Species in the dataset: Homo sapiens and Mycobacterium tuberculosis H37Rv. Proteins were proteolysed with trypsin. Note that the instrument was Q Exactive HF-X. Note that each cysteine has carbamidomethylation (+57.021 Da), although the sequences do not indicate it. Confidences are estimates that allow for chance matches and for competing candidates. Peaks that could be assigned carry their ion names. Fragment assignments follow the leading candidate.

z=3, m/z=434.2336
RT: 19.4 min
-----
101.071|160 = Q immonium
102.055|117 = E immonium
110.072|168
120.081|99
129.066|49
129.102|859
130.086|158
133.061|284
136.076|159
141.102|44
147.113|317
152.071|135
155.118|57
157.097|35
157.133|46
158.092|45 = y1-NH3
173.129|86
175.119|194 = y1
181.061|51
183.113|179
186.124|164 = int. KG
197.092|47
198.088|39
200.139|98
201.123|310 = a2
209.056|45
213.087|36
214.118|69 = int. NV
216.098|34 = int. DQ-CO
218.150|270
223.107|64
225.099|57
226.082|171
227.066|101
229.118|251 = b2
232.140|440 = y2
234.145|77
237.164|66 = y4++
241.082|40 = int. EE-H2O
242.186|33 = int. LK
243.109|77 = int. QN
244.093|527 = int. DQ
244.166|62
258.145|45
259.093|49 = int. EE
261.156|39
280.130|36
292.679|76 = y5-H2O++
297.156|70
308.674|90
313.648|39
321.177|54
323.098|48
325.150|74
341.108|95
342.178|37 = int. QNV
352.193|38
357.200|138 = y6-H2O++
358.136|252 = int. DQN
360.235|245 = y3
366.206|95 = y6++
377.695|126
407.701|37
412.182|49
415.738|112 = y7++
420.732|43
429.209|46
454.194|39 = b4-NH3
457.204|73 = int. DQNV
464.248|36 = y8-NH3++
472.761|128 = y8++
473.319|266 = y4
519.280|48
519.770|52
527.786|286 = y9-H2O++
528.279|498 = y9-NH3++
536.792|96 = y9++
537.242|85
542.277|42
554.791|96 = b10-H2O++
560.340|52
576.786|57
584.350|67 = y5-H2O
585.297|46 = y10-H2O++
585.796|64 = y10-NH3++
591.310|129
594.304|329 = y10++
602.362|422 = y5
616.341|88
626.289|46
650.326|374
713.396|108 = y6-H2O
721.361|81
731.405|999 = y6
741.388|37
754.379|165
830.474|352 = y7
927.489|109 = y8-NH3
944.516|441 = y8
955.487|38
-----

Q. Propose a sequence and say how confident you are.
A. {"IDQNVEELKGR": "99%"}

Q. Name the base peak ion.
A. m/z 731.405 = y6; the last 6 residues (EELKGR), charge 1+.

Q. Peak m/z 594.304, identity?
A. The peak at m/z 594.304 belongs to y10++, i.e. the last 10 residues (DQNVEELKGR), charge 2+.

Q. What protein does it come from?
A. Apolipoprotein A-IV (APOA4, P06727, Homo sapiens), residues 190 to 200.